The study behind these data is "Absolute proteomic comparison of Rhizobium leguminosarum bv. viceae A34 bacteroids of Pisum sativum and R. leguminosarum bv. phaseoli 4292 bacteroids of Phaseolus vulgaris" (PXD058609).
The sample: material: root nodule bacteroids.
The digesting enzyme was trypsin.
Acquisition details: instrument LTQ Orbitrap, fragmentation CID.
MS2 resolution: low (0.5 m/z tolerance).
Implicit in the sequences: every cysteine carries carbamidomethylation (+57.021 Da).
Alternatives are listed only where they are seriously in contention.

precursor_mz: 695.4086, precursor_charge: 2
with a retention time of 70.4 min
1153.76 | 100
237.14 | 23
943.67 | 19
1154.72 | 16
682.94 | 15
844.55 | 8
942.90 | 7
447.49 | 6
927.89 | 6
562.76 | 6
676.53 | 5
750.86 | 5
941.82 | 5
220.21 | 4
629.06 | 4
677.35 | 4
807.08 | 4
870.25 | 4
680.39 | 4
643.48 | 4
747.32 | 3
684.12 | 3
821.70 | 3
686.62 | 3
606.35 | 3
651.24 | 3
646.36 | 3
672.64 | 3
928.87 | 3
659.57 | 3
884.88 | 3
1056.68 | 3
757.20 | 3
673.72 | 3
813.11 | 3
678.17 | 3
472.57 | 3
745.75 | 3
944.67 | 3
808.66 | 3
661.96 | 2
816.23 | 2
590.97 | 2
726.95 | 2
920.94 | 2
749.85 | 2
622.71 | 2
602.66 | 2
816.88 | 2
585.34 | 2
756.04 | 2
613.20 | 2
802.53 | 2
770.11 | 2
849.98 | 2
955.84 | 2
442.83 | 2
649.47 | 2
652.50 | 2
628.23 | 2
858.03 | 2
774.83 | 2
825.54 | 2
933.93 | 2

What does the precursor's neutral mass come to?
With 1.00728 as the proton mass, (m/z − 1.00728) × 2 = 1388.803 Da.

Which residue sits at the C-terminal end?
R, that is, arginine.

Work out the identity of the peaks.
{"237.14": "b_2", "447.49": "b_4", "643.48": "b_6", "943.67": "y_9", "944.67": "y_9 M+1", "1056.68": "y_10", "1153.76": "y_11", "1154.72": "y_11 M+1"}

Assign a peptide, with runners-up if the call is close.
VHPLPVMASVLAR
Match probability: 98%

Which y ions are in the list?
y9, y10 and y11.

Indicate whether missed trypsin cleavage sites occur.
Zero missed sites.

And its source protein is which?
SMP-30/gluconolactonase/LRE family protein (E0H31_23580, A0A8G2MP32, Rhizobium leguminosarum), residues 54 to 66 (shared; other genes: 1).

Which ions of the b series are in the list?
b2, b4 and b6.